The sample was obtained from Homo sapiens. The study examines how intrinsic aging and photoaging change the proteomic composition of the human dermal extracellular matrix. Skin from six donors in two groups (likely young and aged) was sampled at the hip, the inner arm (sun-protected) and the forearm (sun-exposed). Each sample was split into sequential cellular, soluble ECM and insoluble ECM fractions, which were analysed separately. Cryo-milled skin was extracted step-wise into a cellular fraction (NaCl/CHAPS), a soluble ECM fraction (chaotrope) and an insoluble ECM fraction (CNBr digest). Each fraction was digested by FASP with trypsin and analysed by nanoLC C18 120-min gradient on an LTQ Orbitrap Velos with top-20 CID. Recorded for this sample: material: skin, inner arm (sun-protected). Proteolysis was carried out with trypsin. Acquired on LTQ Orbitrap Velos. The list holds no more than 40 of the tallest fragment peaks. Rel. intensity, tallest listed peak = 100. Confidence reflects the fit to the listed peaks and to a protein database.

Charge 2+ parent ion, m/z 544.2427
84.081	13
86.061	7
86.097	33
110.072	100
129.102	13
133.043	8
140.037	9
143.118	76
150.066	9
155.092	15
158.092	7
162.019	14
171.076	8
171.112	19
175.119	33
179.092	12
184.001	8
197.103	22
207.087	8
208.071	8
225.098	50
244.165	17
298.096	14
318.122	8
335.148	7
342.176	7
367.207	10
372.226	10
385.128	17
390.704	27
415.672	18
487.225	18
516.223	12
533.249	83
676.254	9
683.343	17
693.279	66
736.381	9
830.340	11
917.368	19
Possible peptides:
#1 GISHC(+57.02)PTC(+57.02)R: confident, 99%
Modified residues: carbamidomethylation on C5 and carbamidomethylation on C8 | Error: +0.9 ppm | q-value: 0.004 | Termini: one end was not made by the enzyme | Order not fixed by the main ion series: G1-I2, P6-T7
What each peak is: 86.097 (Imm-L/I), 110.072 (Imm-H), 133.043 (Imm-C(cam)), 143.118 (a2), 158.092 (y1-NH3), 171.112 (b2), 175.119 (y1), 197.103 (SH-CO internal), 207.087 (SH-H2O internal), 225.098 (SH internal), 298.096 (HC(+57.02) internal), 318.122 (y2-NH3), 335.148 (y2), 385.128 (SHC(+57.02) internal), 415.672 (y6 2+), 516.223 (y4-NH3), 533.249 (y4), 676.254 (y5-NH3), 693.279 (y5), 830.340 (y6), 917.368 (y7)